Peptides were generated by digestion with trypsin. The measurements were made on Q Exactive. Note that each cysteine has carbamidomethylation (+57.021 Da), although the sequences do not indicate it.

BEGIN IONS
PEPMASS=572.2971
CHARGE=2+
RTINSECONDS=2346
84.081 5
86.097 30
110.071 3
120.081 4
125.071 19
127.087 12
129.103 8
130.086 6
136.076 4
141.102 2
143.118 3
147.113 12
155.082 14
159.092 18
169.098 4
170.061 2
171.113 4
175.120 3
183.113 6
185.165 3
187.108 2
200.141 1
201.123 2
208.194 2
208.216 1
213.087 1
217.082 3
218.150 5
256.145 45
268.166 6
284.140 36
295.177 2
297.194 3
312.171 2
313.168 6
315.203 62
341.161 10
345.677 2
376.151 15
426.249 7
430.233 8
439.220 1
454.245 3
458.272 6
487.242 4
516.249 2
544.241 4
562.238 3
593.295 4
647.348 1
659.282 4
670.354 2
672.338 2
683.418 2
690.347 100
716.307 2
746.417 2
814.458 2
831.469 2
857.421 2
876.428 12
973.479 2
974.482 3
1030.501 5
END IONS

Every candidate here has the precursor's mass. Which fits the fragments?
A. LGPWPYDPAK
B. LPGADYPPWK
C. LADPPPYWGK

A. Compare the matched b and y ions: 14 for A, 5 for B and 2 for C.

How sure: 0.99
Peaks accounted for: 690.347 y6 | 315.203 y3 | 256.145 internal PW-CO | 284.140 internal PW | 86.097 imm(L/I) | 159.092 imm(W) | 376.151 internal PYD | 155.082 internal GP | 127.087 internal GP-CO | 876.428 y7 | 147.113 y1 | 341.161 internal GPW | 129.103 y1-H2O | 430.233 y4 | 426.249 a4 | 268.166 b3 | 130.086 y1-NH3 | 84.081 imm(K-NH3) | 1030.501 y9 | 218.150 y2 | 593.295 y5 | 659.282 internal PWPYD | 171.113 b2 | 169.098 internal PA | 136.076 imm(Y) | 544.241 internal PYDPA | 487.242 y8²⁺ | 143.118 a2 | 297.194 y3-H2O | 454.245 b4 | 141.102 internal PA-CO | 345.677 y6²⁺ | 973.479 y8 | 672.338 y6-H2O | 201.123 y2-NH3 | 200.141 y2-H2O | 213.087 internal DP